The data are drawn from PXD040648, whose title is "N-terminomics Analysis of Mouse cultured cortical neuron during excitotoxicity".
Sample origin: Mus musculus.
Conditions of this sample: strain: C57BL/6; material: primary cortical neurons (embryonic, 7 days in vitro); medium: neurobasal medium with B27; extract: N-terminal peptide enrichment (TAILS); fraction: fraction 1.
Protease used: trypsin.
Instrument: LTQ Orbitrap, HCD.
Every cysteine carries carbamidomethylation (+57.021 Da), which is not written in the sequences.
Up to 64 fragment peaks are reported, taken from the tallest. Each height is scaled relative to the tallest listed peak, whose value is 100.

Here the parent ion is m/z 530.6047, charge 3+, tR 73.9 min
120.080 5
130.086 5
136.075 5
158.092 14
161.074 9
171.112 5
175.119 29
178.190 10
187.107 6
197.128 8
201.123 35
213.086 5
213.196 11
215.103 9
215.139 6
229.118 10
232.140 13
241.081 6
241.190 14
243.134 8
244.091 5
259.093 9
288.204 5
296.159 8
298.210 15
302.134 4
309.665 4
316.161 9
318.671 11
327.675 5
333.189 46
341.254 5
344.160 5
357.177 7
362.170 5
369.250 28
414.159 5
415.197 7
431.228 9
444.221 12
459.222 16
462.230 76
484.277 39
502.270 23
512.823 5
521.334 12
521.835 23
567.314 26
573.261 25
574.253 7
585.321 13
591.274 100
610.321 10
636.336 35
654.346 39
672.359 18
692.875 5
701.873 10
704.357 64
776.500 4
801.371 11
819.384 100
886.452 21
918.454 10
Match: not identified